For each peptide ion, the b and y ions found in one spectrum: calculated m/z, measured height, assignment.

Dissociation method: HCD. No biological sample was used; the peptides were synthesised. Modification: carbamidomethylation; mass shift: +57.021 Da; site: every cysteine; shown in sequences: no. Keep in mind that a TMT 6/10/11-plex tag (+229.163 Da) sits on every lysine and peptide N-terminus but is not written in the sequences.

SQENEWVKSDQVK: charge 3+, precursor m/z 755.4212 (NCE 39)
(317.202,400) = b(1)
(376.276,1000) = y(1)
(445.261,260) = b(2)
(475.344,300) = y(2)
(574.303,340) = b(3)
(581.863,340) = y(6)^2+
(603.403,880) = y(3)
(631.398,190) = y(7)^2+
(688.346,350) = b(4)
(718.430,230) = y(4)
(724.437,310) = y(8)^2+
(730.401,400) = b(8)^2+
(773.917,100) = b(9)^2+
(788.959,80) = y(9)^2+
(805.462,550) = y(5)
(817.389,730) = b(5)
(831.430,840) = b(10)^2+
(845.980,140) = y(10)^2+
(895.460,250) = b(11)^2+
(910.501,80) = y(11)^2+
(944.994,110) = b(12)^2+
(974.531,80) = y(12)^2+
(1003.468,270) = b(6)
(1102.537,240) = b(7)
(1162.720,120) = y(6)
(1261.788,40) = y(7)

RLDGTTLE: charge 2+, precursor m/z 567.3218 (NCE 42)
(148.060,700) = y(1)
(261.145,475) = y(2)
(336.206,275) = b(4)^2+
(386.271,225) = b(1)
(386.729,450) = b(5)^2+
(437.253,1000) = b(6)^2+
(493.795,225) = b(7)^2+
(614.382,500) = b(3)
(671.404,100) = b(4)
(772.451,275) = b(5)
(873.499,350) = b(6)

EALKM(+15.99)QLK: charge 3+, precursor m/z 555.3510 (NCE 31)
(359.213,714) = b(1)
(376.276,857) = y(1)
(430.250,428) = b(2)
(450.800,1000) = b(4)^2+
(489.360,571) = y(2)
(524.317,286) = b(5)^2+
(543.334,428) = b(3)
(561.359,286) = y(5)^2+
(588.347,428) = b(6)^2+
(617.418,428) = y(3)
(617.901,286) = y(6)^2+
(644.889,428) = b(7)^2+
(653.420,857) = y(7)^2+
(764.454,143) = y(4)
(1288.770,143) = b(7)

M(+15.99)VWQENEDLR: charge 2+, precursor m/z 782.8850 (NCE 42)
(175.119,390) = y(1)
(288.203,1000) = y(2)
(377.206,60) = b(1)
(403.230,50) = y(3)
(476.274,30) = b(2)
(532.273,10) = y(4)
(646.315,40) = y(5)
(903.417,10) = y(7)
(1089.496,10) = y(8)

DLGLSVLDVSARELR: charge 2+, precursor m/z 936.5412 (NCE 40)
(175.119,340) = y(1)
(288.203,320) = y(2)
(345.197,1000) = b(1)
(415.746,110) = y(7)^2+
(417.246,90) = y(3)
(458.281,320) = b(2)
(473.259,10) = y(8)^2+
(515.303,610) = b(3)
(573.347,30) = y(4)
(628.387,350) = b(4)
(644.384,40) = y(5)
(679.394,20) = y(12)^2+
(707.904,30) = y(13)^2+
(715.419,390) = b(5)
(728.422,80) = b(12)^2+
(731.416,40) = y(6)
(764.446,300) = y(14)^2+
(792.943,40) = b(13)^2+
(814.487,280) = b(6)
(830.484,320) = y(7)
(849.485,90) = b(14)^2+
(927.571,190) = b(7)
(945.511,50) = y(8)
(1042.598,580) = b(8)
(1058.595,50) = y(9)
(1141.667,90) = b(9)
(1228.699,70) = b(10)
(1244.696,40) = y(11)
(1299.736,30) = b(11)
(1414.801,40) = y(13)
(1527.885,40) = y(14)
(1584.879,20) = b(13)

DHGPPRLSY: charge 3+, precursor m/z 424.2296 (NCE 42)
(182.081,70) = y(1)
(241.632,490) = b(2)^2+
(269.113,30) = y(2)
(270.142,60) = b(3)^2+
(318.669,30) = b(4)^2+
(345.197,1000) = b(1)
(366.706,10) = y(6)^2+
(445.246,20) = b(6)^2+
(482.256,130) = b(2)
(538.298,40) = y(4)
(539.278,190) = b(3)
(635.351,330) = y(5)
(732.404,90) = y(6)
(789.425,50) = y(7)

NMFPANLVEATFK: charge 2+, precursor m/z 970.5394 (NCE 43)
(344.213,1000) = b(1)
(376.276,360) = y(1)
(475.254,840) = b(2)
(523.344,170) = y(2)
(622.322,500) = b(3)
(624.392,140) = y(3)
(695.429,150) = y(4)
(719.375,30) = b(4)
(790.412,60) = b(5)
(824.472,110) = y(5)
(904.455,160) = b(6)
(923.540,70) = y(6)
(1017.539,70) = b(7)
(1036.624,20) = y(7)
(1116.607,30) = b(8)
(1150.667,10) = y(8)
(1245.650,20) = b(9)
(1318.757,40) = y(10)

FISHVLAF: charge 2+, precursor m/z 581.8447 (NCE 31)
(166.086,60) = y(1)
(237.123,30) = y(2)
(357.710,1000) = b(4)^2+
(377.239,20) = b(1)
(407.245,570) = b(5)^2+
(463.787,200) = b(6)^2+
(490.323,40) = b(2)
(499.305,110) = b(7)^2+
(577.355,230) = b(3)
(714.414,430) = b(4)
(813.482,110) = b(5)

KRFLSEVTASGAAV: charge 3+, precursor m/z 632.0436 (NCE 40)
(118.086,400) = y(1)
(189.123,460) = y(2)
(372.268,30) = b(2)^2+
(445.802,20) = b(3)^2+
(502.344,40) = b(4)^2+
(545.860,40) = b(5)^2+
(587.428,20) = b(1)
(610.382,710) = b(6)^2+
(659.916,460) = b(7)^2+
(710.440,640) = b(8)^2+
(745.958,400) = b(9)^2+
(789.474,460) = b(10)^2+
(817.985,1000) = b(11)^2+
(853.504,220) = b(12)^2+
(1219.756,30) = b(6)
(1419.872,20) = b(8)